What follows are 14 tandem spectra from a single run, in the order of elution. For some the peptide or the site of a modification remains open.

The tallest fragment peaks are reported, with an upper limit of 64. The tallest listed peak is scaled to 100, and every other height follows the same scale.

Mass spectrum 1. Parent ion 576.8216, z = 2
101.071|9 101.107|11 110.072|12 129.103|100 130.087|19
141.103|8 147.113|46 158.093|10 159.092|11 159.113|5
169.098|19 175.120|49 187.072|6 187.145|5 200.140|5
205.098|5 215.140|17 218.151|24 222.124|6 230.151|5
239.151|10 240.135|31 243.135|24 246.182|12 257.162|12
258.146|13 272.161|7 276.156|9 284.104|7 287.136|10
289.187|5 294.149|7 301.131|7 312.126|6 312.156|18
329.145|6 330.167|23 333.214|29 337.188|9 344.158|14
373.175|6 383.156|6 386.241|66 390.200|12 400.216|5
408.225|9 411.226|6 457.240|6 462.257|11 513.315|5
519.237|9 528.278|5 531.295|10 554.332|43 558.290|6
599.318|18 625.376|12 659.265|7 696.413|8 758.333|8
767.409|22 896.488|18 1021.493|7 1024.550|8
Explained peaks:
y1: 147.113
y2: 218.151
y3: 289.187
y4: 386.241
y6: 554.332
y7: 625.376
y8: 696.413
y10: 896.488
y11: 1024.550
b2: 257.162
b4: 457.240
b5: 528.278
b6: 599.318
b8: 767.409
y1-H2O: 129.103
y1-NH3: 130.087
y2-H2O: 200.140
y3-NH3: 272.161
b2-H2O: 239.151
b2-NH3: 240.135
a1: 101.107
QEA internal: 329.145
APAP internal: 337.188
PAPAA internal: 408.225
Imm-Q: 101.071
Likeliest peptide: KQEAAAPAPAAK - very strong, 99%
Modifications: none
Calculated mass: 1151.6299 Da
Precursor mass error: -1.1 ppm
Matched intensity: 54%
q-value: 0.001
Specificity: one end was not made by the enzyme
Residues the ladder does not order: E3-A4, P7-A8

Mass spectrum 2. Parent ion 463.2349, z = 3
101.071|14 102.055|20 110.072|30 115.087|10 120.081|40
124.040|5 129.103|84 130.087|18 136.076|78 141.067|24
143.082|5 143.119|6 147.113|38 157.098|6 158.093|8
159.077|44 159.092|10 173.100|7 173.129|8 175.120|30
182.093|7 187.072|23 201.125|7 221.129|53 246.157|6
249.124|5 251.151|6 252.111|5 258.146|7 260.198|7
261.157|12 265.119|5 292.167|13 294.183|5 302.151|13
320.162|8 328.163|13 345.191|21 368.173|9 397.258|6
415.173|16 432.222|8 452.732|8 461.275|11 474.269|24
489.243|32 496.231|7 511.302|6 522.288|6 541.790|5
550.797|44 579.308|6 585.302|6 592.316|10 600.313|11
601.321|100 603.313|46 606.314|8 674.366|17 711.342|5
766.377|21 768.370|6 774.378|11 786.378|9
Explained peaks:
y1: 175.120
y3: 345.191
y3++: 173.100
y4: 432.222
y5: 489.243
y8: 774.378
y10++: 522.288
y11++: 550.797
y12++: 601.321
b2: 187.072
b8: 786.378
y1-NH3: 158.093
y3-NH3: 328.163
y6-NH3: 585.302
y11-H2O++: 541.790
y12-H2O++: 592.316
b8-H2O: 768.370
a2: 159.077
IGS internal: 258.146
Imm-E: 102.055
Likeliest peptide: GETGLRGDIGSP(ox)GR - moderate, 75%; another sequence or form - very weak, 25%

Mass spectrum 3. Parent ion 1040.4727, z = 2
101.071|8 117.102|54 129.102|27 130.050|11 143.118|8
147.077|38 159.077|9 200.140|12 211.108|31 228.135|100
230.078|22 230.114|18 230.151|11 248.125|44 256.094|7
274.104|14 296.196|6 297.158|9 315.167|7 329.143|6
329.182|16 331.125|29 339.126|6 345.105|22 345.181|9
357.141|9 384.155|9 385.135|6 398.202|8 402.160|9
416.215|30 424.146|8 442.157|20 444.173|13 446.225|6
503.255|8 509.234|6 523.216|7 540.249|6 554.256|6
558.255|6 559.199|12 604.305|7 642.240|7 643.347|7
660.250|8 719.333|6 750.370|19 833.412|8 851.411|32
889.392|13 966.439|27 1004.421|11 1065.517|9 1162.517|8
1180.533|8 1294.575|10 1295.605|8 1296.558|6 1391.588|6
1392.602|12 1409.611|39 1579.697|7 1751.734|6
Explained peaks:
y1: 147.077
y2: 248.125
y7: 750.370
y8: 851.411
y9: 966.439
y10: 1065.517
y11: 1180.533
y12: 1294.575
y13: 1409.611
y15: 1579.697
b2: 228.135
b3: 329.182
b6: 558.255
y1-NH3: 130.050
y2-H2O: 230.114
y8-H2O: 833.412
y11-H2O: 1162.517
y13-H2O: 1391.588
b2-NH3: 211.108
b6-H2O: 540.249
a2: 200.140
TG internal: 159.077
N(deam)N internal: 230.078
TK internal: 230.151
TGD-H2O internal: 256.094
TGD internal: 274.104
TGDG internal: 331.125
N(deam)ND internal: 345.105
QTGD internal: 402.160
N(deam)NDV internal: 444.173
DTKT internal: 446.225
Imm-Q: 101.071
Likeliest peptide: VQTGDGIN(deam)NDVDTKTDGTTQ - strong, 90%; VQTGDGINN(deam)DVDTKTDGTTQ - very weak, 5%
Modifications: deamidation on N8
Calculated mass: 2078.9240 Da
Precursor mass error: +3.3 ppm
Matched intensity: 63%
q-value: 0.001
Residues the ladder does not order: V1-Q2, G4-D5, K14-T18

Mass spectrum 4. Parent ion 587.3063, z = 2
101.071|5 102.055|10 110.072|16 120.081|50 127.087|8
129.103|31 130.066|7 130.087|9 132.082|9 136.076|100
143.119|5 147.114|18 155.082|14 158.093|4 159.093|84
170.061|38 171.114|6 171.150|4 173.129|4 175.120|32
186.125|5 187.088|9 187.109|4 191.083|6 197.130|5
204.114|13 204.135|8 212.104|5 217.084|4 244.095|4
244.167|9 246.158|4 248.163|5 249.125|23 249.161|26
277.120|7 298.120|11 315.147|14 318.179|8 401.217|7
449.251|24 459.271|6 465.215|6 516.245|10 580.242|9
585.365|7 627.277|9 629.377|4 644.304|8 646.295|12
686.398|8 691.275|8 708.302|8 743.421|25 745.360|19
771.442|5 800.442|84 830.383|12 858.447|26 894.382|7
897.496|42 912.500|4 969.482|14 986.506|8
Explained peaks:
y1: 175.120
y2: 246.158
y4: 459.271
y6: 629.377
y7: 686.398
y8: 743.421
y9: 800.442
y10: 897.496
y10++: 449.251
b2: 277.120
y1-NH3: 158.093
a2: 249.125
PGG internal: 212.104
Imm-E: 102.055
Imm-F: 120.081
Likeliest peptide: FEPGGGGINVAR - very strong, 99%
Modifications: none
Calculated mass: 1172.5938 Da
Precursor mass error: +3.6 ppm
Matched intensity: 33%
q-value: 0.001
Specificity: one end was not made by the enzyme
Residues the ladder does not order: F1-E2, G7-I8, N9-V10

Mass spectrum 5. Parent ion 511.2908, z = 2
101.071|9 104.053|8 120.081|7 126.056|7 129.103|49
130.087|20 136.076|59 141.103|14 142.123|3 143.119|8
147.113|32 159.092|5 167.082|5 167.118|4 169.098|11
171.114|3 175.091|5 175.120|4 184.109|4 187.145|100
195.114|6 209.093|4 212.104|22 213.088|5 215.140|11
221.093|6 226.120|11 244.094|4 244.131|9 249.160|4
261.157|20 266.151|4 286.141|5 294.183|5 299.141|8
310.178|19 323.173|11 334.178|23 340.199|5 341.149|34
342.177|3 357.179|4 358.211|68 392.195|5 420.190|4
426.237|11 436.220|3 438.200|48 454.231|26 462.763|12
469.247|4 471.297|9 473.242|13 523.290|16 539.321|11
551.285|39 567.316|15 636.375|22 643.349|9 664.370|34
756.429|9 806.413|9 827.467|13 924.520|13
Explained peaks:
y1: 147.113
y2: 261.157
y3: 358.211
y4: 471.297
y7: 756.429
y8: 827.467
y9: 924.520
y9++: 462.763
b2: 195.114
b3: 266.151
b4: 323.173
b5: 438.200
b6: 551.285
b7: 664.370
y1-H2O: 129.103
y1-NH3: 130.087
y2-NH3: 244.131
y3-H2O: 340.199
b5-H2O: 420.190
a2: 167.118
a6: 523.290
a7: 636.375
PAG internal: 226.120
AGD internal: 244.094
GDI internal: 286.141
PAGD internal: 341.149
AGDI internal: 357.179
PAGDI internal: 454.231
PAGDIL internal: 567.316
Likeliest peptide: PPAGDILPNK - very strong, 99%
Modifications: none
Calculated mass: 1020.5604 Da
Precursor mass error: +6.5 ppm
Matched intensity: 56%
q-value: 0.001
Specificity: one end was not made by the enzyme
Residues the ladder does not order: none

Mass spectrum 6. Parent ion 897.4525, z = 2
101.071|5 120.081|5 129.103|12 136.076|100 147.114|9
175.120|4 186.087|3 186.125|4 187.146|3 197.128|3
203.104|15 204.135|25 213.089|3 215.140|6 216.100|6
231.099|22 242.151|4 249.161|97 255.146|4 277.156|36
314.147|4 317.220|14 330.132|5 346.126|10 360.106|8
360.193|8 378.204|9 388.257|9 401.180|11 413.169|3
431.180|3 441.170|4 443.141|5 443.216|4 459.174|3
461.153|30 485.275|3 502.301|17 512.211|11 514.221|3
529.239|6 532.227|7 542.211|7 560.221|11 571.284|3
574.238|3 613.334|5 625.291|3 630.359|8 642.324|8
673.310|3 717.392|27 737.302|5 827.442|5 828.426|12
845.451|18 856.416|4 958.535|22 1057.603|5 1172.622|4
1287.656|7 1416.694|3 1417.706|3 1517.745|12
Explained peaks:
y1: 147.114
y2: 204.135
y3: 317.220
y4: 388.257
y5: 502.301
y6: 630.359
y7: 717.392
y8: 845.451
y9: 958.535
y10: 1057.603
y11: 1172.622
y12: 1287.656
y13: 1416.694
y14: 1517.745
b2: 277.156
b3: 378.204
b6: 737.302
y1-H2O: 129.103
y2-H2O: 186.125
y5-NH3: 485.275
y6-NH3: 613.334
y8-H2O: 827.442
y8-NH3: 828.426
b3-H2O: 360.193
a2: 249.161
NA internal: 186.087
IT-CO internal: 187.146
IT-H2O internal: 197.128
TE-CO internal: 203.104
TE-H2O internal: 213.089
IT internal: 215.140
QS internal: 216.100
TE internal: 231.099
IQ internal: 242.151
QNA internal: 314.147
DDV internal: 330.132
TED internal: 346.126
EDD internal: 360.106
SQNA internal: 401.180
DDVI internal: 443.216
EDDV internal: 459.174
TEDD internal: 461.153
Imm-Q: 101.071
Imm-Y: 136.076
y13 13C: 1417.706
Likeliest peptide: YITEDDVIQSQNALGK - very strong, 99%
Modifications: none
Calculated mass: 1792.8843 Da
Precursor mass error: +3.4 ppm
Matched intensity: 86%
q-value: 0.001
Specificity: one end was not made by the enzyme
Residues the ladder does not order: Y1-I2

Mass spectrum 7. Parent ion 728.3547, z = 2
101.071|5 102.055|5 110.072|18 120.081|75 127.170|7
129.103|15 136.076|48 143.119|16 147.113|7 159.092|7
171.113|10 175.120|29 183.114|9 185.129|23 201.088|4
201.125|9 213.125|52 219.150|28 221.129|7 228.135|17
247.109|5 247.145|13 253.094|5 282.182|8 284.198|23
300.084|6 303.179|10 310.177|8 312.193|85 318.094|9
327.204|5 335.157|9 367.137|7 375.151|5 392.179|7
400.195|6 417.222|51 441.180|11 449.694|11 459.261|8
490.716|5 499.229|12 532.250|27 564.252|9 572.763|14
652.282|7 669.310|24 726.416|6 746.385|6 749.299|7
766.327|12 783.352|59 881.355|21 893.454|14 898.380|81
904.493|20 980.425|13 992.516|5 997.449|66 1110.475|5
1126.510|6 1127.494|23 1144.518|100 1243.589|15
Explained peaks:
y1: 175.120
y2: 303.179
y3: 417.222
y4: 532.250
y5: 669.310
y6: 783.352
y6++: 392.179
y7: 898.380
y7++: 449.694
y8: 997.449
y8++: 499.229
y9: 1144.518
y9++: 572.763
y10: 1243.589
b2: 213.125
b3: 312.193
b4: 459.261
y3-NH3: 400.195
y5-NH3: 652.282
y6-NH3: 766.327
y7-NH3: 881.355
y7-NH3++: 441.180
y8-NH3: 980.425
y8-NH3++: 490.716
y9-H2O: 1126.510
y9-NH3: 1127.494
y9-NH3++: 564.252
a2: 185.129
a3: 284.198
VF-CO internal: 219.150
VF internal: 247.145
HD internal: 253.094
DNH internal: 367.137
Imm-Q: 101.071
Imm-H: 110.072
Imm-F: 120.081
Likeliest peptide: (fo)-ALVFVDNHDNQR - strong, 90%
Modifications: formylation on the N-terminus
Calculated mass: 1454.6902 Da
Precursor mass error: +3.2 ppm
Matched intensity: 77%
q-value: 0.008
Residues the ladder does not order: A1-L2

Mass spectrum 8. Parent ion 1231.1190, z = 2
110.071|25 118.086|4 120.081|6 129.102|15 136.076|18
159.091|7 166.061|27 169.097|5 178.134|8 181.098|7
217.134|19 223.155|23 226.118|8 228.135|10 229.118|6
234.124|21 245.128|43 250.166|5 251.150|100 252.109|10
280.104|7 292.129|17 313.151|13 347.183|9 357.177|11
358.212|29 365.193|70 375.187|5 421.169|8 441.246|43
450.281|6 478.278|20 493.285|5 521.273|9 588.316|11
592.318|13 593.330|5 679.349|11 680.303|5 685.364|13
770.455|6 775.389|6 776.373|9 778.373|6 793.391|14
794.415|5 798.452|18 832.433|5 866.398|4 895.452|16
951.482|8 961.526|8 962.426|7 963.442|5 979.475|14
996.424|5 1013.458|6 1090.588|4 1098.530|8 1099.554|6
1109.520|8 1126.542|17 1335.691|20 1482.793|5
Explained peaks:
y1: 118.086
y3: 375.187
y7: 895.452
y12: 1335.691
b2: 251.150
b3: 365.193
b4: 478.278
b5: 592.318
b6: 679.349
b7: 793.391
b8: 979.475
b9: 1126.542
y2-H2O: 229.118
y3-H2O: 357.177
b3-H2O: 347.183
b7-H2O: 775.389
b7-NH3: 776.373
b9-NH3: 1109.520
b19-NH3++: 1099.554
a2: 223.155
a4: 450.281
a8: 951.482
PA internal: 169.097
FP-CO internal: 217.134
PAG internal: 226.118
NL internal: 228.135
FP internal: 245.128
HN internal: 252.109
YQ internal: 292.129
PAGS internal: 313.151
PFI internal: 358.212
YQE internal: 421.169
PAGSK internal: 441.246
PFIY internal: 521.273
PFIYQE internal: 778.373
Imm-H: 110.071
Imm-F: 120.081
Imm-Y: 136.076
Imm-W: 159.091
Likeliest peptide: LHNLNSNWFPAGSKPFIYQEV - very strong, 99%
Modifications: none
Calculated mass: 2460.2226 Da
Precursor mass error: +0.3 ppm
Matched intensity: 76%
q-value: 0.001
Specificity: one end was not made by the enzyme
Residues the ladder does not order: L1-H2, P10-K14, P15-Y18, Q19-E20

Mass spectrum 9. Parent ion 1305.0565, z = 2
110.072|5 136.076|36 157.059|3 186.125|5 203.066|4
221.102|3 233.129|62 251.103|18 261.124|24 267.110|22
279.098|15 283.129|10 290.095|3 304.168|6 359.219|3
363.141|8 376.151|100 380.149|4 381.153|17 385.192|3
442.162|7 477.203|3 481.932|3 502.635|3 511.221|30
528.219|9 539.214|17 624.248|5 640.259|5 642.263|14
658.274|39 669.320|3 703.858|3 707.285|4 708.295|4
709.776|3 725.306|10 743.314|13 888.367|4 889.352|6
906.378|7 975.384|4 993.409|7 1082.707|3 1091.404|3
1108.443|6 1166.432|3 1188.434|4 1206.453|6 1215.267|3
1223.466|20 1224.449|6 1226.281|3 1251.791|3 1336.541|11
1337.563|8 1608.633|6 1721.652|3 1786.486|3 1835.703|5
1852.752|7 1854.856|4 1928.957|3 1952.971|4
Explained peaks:
y2: 283.129
y5: 658.274
b2: 267.110
b3: 381.153
b4: 528.219
b5: 642.263
b6: 743.314
b7: 906.378
b8: 993.409
b9: 1108.443
b10: 1223.466
b11: 1336.541
b16: 1852.752
y3-H2O: 380.149
y5-H2O: 640.259
b3-H2O: 363.141
b5-H2O: 624.248
b6-H2O: 725.306
b7-H2O: 888.367
b7-NH3: 889.352
b9-NH3: 1091.404
SD internal: 203.066
PY-CO internal: 233.129
YS internal: 251.103
PY internal: 261.124
YD internal: 279.098
PYD internal: 376.151
YDY internal: 442.162
PYDY internal: 539.214
Imm-H: 110.072
Imm-Y: 136.076
Likeliest peptide: EHNFNTYSDDISDSLNVPYDYT - very strong, 99%
Modifications: none
Calculated mass: 2608.0878 Da
Precursor mass error: +4.1 ppm
Matched intensity: 77%
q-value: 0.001
Specificity: one end was not made by the enzyme
Residues the ladder does not order: E1-H2, S12-N16, P18-D20, Y21-T22

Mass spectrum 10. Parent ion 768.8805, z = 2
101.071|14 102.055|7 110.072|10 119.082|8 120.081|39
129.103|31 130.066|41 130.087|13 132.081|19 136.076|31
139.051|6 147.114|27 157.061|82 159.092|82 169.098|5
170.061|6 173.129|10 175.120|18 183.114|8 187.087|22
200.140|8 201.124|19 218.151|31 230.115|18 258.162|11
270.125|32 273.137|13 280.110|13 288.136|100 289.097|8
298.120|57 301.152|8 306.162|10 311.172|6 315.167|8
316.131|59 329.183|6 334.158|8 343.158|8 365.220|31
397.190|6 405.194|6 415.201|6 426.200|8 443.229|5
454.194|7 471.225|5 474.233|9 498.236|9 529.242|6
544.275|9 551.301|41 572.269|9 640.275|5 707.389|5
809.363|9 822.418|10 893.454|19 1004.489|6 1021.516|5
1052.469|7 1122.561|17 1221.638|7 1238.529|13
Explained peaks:
y1: 147.114
y2: 218.151
y3: 365.220
y4: 551.301
y6: 707.389
y7: 822.418
y8: 893.454
y9: 1021.516
y10: 1122.561
y11: 1221.638
b2: 316.131
b3: 415.201
y1-H2O: 129.103
y1-NH3: 130.087
y2-H2O: 200.140
y2-NH3: 201.124
y9-NH3: 1004.489
b2-H2O: 298.120
b3-H2O: 397.190
b4-H2O: 498.236
a1: 102.055
a2: 288.136
TQ internal: 230.115
TQA internal: 301.152
WF-CO internal: 306.162
VTQ-H2O internal: 311.172
VTQ internal: 329.183
WF internal: 334.158
WFA internal: 405.194
Imm-Q: 101.071
Imm-F: 120.081
Imm-W: 159.092
Likeliest peptide: EWVTQAS(fo)GVWFAK - strong, 90%
Modifications: formylation on S7
Calculated mass: 1535.7409 Da
Precursor mass error: +3.6 ppm
Matched intensity: 61%
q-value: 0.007
Residues the ladder does not order: E1-W2, G8-V9

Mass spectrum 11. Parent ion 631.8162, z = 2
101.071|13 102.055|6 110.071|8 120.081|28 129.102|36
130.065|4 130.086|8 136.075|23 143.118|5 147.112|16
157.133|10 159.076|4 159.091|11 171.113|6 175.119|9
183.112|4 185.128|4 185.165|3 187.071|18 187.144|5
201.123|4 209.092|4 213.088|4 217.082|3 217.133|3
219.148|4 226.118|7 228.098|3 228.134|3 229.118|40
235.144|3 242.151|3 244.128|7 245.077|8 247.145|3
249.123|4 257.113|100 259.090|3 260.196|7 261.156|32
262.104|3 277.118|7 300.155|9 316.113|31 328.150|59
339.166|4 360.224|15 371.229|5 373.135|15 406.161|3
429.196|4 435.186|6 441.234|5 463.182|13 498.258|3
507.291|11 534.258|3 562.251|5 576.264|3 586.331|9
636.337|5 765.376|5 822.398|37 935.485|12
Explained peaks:
y1: 147.112
y2: 261.156
y3: 360.224
y4: 507.291
y5: 636.337
y6: 765.376
y7: 822.398
y8: 935.485
b2: 257.113
b3: 328.150
b4: 441.234
b5: 498.258
y1-H2O: 129.102
y1-NH3: 130.086
y2-NH3: 244.128
a2: 229.118
a3: 300.155
LG-CO internal: 143.118
IA-CO internal: 157.133
GE-CO internal: 159.076
LG internal: 171.113
IA internal: 185.128
GE internal: 187.071
FV-CO internal: 219.148
ALG internal: 242.151
FV internal: 247.145
EF-CO internal: 249.123
EE internal: 259.090
EF internal: 277.118
GEE internal: 316.113
EEF internal: 406.161
LGEE internal: 429.196
GEEF internal: 463.182
Imm-E: 102.055
Imm-F: 120.081
Likeliest peptide: (fo)-DIALGEEFVNK - strong, 85%; another sequence or form - very weak, 15%
Modifications: formylation on the N-terminus
Calculated mass: 1261.6190 Da
Precursor mass error: -0.9 ppm
Matched intensity: 75%
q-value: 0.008
Residues the ladder does not order: D1-I2

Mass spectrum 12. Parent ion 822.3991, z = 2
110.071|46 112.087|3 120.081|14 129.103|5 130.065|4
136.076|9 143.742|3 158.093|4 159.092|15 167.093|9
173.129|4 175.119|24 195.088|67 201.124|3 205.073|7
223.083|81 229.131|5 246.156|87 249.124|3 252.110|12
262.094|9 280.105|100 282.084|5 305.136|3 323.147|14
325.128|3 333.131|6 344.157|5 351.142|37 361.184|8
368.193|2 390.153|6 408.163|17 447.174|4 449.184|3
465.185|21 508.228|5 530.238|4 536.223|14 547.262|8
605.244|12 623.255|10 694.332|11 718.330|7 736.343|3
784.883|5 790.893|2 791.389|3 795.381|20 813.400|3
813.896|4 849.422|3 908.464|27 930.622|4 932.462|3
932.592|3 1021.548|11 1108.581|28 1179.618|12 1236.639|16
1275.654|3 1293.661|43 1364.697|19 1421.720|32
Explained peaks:
y1: 175.119
y2: 246.156
y3: 361.184
y4: 547.262
y5: 694.332
y6: 795.381
y7: 908.464
y8: 1021.548
y9: 1108.581
y10: 1179.618
y11: 1236.639
y12: 1293.661
y13: 1364.697
y14: 1421.720
b2: 223.083
b3: 280.105
b4: 351.142
b5: 408.163
b6: 465.185
b7: 536.223
b8: 623.255
b9: 736.343
b10: 849.422
y1-NH3: 158.093
y2-NH3: 229.131
y3-NH3: 344.157
y4-NH3: 530.238
y12-H2O: 1275.654
b2-H2O: 205.073
b3-H2O: 262.094
b4-H2O: 333.131
b5-H2O: 390.153
b6-H2O: 447.174
b8-H2O: 605.244
b9-H2O: 718.330
b11-H2O: 932.462
a2: 195.088
a3: 252.110
a4: 323.147
a7: 508.228
p-H2O++: 813.400
p-NH3++: 813.896
SI-CO internal: 173.129
SI internal: 201.124
TF internal: 249.124
FWD internal: 449.184
Imm-H: 110.071
Imm-R-NH3: 112.087
Imm-F: 120.081
Imm-W: 159.092
Likeliest peptide: (fo)-GHGAGGASILTFWDAR - strong, 90%
Modifications: formylation on the N-terminus
Calculated mass: 1642.7852 Da
Precursor mass error: -0.9 ppm
Matched intensity: 94%
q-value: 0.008
Residues the ladder does not order: G1-H2

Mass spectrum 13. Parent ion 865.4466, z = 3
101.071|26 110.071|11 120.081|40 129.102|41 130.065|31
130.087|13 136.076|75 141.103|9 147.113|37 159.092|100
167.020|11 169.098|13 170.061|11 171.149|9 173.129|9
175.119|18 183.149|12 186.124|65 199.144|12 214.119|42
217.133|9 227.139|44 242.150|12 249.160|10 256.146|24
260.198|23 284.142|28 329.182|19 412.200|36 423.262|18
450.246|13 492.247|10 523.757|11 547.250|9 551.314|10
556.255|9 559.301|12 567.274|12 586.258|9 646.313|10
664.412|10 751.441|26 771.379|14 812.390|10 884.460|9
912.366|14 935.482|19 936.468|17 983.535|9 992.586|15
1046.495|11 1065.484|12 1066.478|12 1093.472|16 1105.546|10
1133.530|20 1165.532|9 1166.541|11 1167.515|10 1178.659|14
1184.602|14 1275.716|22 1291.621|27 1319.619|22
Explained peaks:
y1: 147.113
y2: 260.198
y3: 423.262
y4: 551.314
y5: 664.412
y6: 751.441
y8: 992.586
y9: 1178.659
y10: 1275.716
y20++: 1184.602
b2: 227.139
b8: 812.390
b10: 1046.495
b10++: 523.757
b11: 1133.530
b11++: 567.274
b12: 1319.619
y1-H2O: 129.102
y1-NH3: 130.087
a2: 199.144
a11: 1105.546
a12: 1291.621
VGG internal: 214.119
QI internal: 242.150
WP-CO internal: 256.146
WP internal: 284.142
QIS internal: 329.182
PWQ internal: 412.200
SLQY internal: 492.247
Imm-Q: 101.071
Imm-H: 110.071
Imm-Y: 136.076
Imm-W: 159.092
Likeliest peptide: (fo)-VVGGEDARPHSWPWQISLQYLK - strong, 85%; another sequence or form - very weak, 15%
Modifications: formylation on the N-terminus
Calculated mass: 2593.3078 Da
Precursor mass error: +3.9 ppm
Matched intensity: 63%
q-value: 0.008
Residues the ladder does not order: V1-V2, G3-R8, P9-H10, Q15-I16

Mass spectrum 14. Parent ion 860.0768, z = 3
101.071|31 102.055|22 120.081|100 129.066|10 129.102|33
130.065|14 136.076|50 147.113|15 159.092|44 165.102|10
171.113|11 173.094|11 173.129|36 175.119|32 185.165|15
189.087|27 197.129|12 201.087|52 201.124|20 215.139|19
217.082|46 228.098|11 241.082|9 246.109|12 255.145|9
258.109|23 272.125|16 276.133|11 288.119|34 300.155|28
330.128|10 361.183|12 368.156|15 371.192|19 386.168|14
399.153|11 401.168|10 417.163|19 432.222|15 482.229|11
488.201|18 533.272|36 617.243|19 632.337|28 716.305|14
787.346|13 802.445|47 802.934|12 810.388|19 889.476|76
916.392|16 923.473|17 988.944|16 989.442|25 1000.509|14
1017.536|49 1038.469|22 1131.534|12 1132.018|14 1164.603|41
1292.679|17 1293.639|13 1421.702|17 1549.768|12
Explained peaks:
y1: 175.119
y3: 361.183
y4: 432.222
y5: 533.272
y6: 632.337
y8: 802.445
y9: 889.476
y10: 1017.536
y11: 1164.603
y13: 1421.702
y14: 1549.768
b2: 217.082
b3: 288.119
b4: 417.163
b5: 488.201
b6: 617.243
b7: 716.305
b8: 787.346
b9: 916.392
y10-NH3: 1000.509
b4-H2O: 399.153
a2: 189.087
AG internal: 129.066
VA internal: 171.113
TA internal: 173.094
VT-CO internal: 173.129
EA internal: 201.087
VT internal: 201.124
QE internal: 258.109
AEA internal: 272.125
QF internal: 276.133
AEV internal: 300.155
EAE internal: 330.128
QEQ-H2O internal: 368.156
EIQ internal: 371.192
QEQ internal: 386.168
EAEA internal: 401.168
Imm-Q: 101.071
Imm-E: 102.055
Imm-F: 120.081
Likeliest peptide: SEAEAEVAEIQEQFQSGLVTAGER - very strong, 99%
Modifications: none
Calculated mass: 2577.2195 Da
Precursor mass error: -4.2 ppm
Matched intensity: 71%
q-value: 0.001
Specificity: one end was not made by the enzyme
Residues the ladder does not order: S1-E2, E12-Q13, G17-L18, G22-E23

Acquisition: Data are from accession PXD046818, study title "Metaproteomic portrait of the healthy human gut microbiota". Sample conditions: organism: human gut metagenome; material: feces; clinical group: healthy. Proteolytic enzyme: trypsin. The instrument was orbitrap, and the fragmentation method was HCD.